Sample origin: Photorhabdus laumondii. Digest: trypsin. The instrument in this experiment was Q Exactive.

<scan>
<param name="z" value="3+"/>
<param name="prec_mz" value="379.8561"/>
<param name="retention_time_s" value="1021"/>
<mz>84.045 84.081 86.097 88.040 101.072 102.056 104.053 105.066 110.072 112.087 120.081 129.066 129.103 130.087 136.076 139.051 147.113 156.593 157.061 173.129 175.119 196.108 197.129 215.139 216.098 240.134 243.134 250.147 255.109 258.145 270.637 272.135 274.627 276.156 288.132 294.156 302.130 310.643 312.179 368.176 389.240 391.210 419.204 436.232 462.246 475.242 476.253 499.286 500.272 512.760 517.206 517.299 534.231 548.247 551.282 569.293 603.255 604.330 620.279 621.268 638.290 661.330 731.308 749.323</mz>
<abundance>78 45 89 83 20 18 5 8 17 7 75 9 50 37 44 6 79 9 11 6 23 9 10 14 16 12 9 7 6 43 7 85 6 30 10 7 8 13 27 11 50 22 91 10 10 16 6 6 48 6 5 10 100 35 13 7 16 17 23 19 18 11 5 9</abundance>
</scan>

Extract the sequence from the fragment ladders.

The 3+ precursor ion, m/z 379.8561, has neutral mass 1136.546 Da.

y series, reading in from the C-terminus, initial value water plus a proton (19.018):
y1 147.113: +128.095 = K
y2 276.156: +129.043 = E
y3 389.240: +113.084 = L/I
y4 517.299: +128.059 = Q
y5 604.330: +87.031 = S
From: last y ion; to: whole peptide (MH+); difference: 533.22 = a stretch that the mass alone does not identify

With a proton (1.007) as the starting point, the b ladder from the N-terminus reads:
b2 272.135: +271.128 = a gap that fits D + R (order open)
b3 419.204: +147.069 = F
b4 534.231: +115.027 = D
b5 621.268: +87.037 = S
b6 749.323: +128.055 = Q
Remaining mass between the last b ion and MH+ - H2O: 370.22 = a stretch that the mass alone does not identify

Partial sequence: {271.128}FDSQLEK. Read L as L or I.

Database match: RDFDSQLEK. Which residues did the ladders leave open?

271.128 = RD (calculated 271.128)
The peptide's calculated mass is 1136.546 Da.

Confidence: 0.99
Marked peaks:
147.113  y1+
276.156  y2+
389.240  y3+
517.299  y4+
604.330  y5+
272.135  b2+
419.204  b3+
534.231  b4+
621.268  b5+
749.323  b6+
129.103  y1-H2O+
130.087  y1-NH3+
258.145  y2-H2O+
499.286  y4-H2O+
500.272  y4-NH3+
250.147  y4-H2O++
294.156  y5-NH3++
255.109  b2-NH3+
517.206  b4-NH3+
603.255  b5-H2O+
302.130  b5-H2O++
731.308  b6-H2O+
391.210  a3+
215.139  internal LE-CO
216.098  internal SQ
243.134  internal LE
84.045  immonium E-H2O
84.081  immonium K-NH3
86.097  immonium L/I
88.040  immonium D
101.072  immonium Q
102.056  immonium E
112.087  immonium R-NH3
120.081  immonium F